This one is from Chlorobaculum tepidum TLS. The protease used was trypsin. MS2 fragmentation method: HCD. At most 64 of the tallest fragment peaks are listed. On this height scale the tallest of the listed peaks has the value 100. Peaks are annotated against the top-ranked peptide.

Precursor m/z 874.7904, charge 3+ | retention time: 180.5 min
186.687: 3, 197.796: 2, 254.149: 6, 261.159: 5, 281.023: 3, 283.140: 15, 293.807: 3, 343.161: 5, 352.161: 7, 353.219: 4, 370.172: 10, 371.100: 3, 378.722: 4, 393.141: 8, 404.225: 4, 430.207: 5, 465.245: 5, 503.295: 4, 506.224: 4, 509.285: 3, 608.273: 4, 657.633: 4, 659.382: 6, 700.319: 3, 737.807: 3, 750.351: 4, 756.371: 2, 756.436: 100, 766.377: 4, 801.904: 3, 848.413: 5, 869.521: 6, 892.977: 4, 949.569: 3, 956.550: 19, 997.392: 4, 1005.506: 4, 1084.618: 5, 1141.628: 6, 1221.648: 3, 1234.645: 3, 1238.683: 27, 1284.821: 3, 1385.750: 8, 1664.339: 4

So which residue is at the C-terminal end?
The residue is arginine (R).

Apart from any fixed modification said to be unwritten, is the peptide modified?
None to report.

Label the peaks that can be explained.
- 404.225: y4
- 503.295: y5
- 659.382: y7
- 756.436: y8
- 378.722: y8 2+
- 869.521: y9
- 956.550: y10
- 1084.618: y11
- 1141.628: y12
- 1238.683: y13
- 1385.750: y14
- 393.141: b3
- 506.224: b4
- 766.377: b6
- 1221.648: y13-NH3
- 848.413: b7-NH3
- 254.149: int(PGV)
- 261.159: int(LF)
- 283.140: int(PGQ)
- 343.161: int(DNL)
- 353.219: int(PGVV)
- 370.172: int(PGQS)
- 430.207: int(FPGQ)

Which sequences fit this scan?
1) YDNLFLVGDSIFPGQSLPGVVTGAR, probability 99%

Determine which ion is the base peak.
m/z 756.436 is assigned as y8, that is, the last 8 residues (PGVVTGAR), charge 1+.

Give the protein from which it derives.
Lycopene cyclase, putative (CT0180, Q8KFZ0), residues 453 to 477.

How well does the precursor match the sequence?
Using the theoretical m/z of 874.7903, one obtains an error of +0.2 ppm.